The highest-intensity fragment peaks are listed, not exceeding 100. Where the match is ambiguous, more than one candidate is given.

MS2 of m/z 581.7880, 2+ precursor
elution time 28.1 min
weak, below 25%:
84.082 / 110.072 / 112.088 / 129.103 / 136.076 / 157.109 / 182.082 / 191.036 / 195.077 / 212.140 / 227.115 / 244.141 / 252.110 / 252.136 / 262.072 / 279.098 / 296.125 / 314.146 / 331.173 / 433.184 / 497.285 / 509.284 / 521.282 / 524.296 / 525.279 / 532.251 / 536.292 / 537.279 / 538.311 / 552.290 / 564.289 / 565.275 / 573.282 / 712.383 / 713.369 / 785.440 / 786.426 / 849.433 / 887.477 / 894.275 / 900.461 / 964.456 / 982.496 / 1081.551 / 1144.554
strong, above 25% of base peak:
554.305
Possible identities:
  QM[+15.9949]KNIVHNY (fairly high, 90%)
Formula: C50H79N15O15S | Calculated mass: 1161.5601 Da | Error: +1.2 ppm | From protein: Epsin-1 (EPN1, Q9Y6I3) | Position in protein: 9-17 | Protein's organism: Homo sapiens
Explained peaks:
* 110.072 = Imm-H
* 433.184 = y3
* 136.076 = Imm-Y
* 296.125 = y2
* 279.098 = y2-17
* 532.251 = y4
* 84.082 = Imm-K-17
* 887.477 = y7
* 713.369 = b6-17
* 182.082 = y1
* 712.383 = b6-18

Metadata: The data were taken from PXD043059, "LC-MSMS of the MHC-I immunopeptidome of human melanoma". Sample: Homo sapiens. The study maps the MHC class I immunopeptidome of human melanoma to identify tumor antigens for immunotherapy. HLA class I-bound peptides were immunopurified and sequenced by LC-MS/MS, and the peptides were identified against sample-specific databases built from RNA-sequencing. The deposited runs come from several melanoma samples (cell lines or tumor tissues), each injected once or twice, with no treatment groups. Sample details: extract: MHC class I immunoprecipitated peptides. The experiment did not involve protease digestion of the sample. MS instrument: orbitrap.